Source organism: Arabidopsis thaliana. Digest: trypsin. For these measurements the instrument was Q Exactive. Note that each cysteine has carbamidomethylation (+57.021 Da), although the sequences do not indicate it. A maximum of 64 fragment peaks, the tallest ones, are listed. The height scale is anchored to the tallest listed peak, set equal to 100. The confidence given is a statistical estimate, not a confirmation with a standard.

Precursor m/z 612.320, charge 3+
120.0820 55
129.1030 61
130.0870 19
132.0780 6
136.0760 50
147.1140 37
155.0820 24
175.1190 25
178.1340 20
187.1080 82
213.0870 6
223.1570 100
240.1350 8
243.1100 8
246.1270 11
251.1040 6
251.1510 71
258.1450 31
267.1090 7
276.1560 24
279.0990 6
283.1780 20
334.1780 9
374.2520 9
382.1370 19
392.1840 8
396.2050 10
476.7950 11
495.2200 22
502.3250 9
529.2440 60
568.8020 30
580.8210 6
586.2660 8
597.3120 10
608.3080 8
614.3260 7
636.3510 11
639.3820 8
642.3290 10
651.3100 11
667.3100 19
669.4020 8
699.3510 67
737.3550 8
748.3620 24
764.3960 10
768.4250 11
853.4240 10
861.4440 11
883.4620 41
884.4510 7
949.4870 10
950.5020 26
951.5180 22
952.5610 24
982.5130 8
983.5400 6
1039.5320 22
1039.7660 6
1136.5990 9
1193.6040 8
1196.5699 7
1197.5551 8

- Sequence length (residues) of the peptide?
  Peptide length = 16 residues.

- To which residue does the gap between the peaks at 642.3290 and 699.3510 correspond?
  The observed gap, 57.0220, agrees with the residue mass of glycine (G), 57.0215.

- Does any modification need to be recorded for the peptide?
  The answer is no.

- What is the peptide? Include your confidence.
  #1 HIYDLGPGVDEHLIEK (confident, 99%)

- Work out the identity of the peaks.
  129.1030 → y1-H2O
130.0870 → y1-NH3
136.0760 → Y immonium
147.1140 → y1
155.0820 → int GP
223.1570 → a2
251.1040 → int YD-CO
251.1510 → b2
258.1450 → y2-H2O
267.1090 → int EH
276.1560 → y2
279.0990 → int YD
382.1370 → int DEH
392.1840 → int IYD
396.2050 → b3-H2O
495.2200 → int DEHL
502.3250 → y4
529.2440 → b4
568.8020 → y10^2+
597.3120 → y11^2+
639.3820 → y5
642.3290 → b5
667.3100 → b12^2+
699.3510 → b6
768.4250 → y6
853.4240 → b8
883.4620 → y7
982.5130 → y8
1039.5320 → y9
1136.5990 → y10
1193.6040 → y11
1196.5699 → b11

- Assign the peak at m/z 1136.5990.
  m/z 1136.5990 is labelled y10, which refers to the last 10 residues (PGVDEHLIEK), charge 1+.

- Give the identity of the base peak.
  Ion: a2. m/z: 223.1570. Corresponds to the first 2 residues (HI), charge 1+, minus CO.

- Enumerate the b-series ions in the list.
  b2, b4, b5, b6, b8, b11 and b12.

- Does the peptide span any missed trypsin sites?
  No missed cleavages.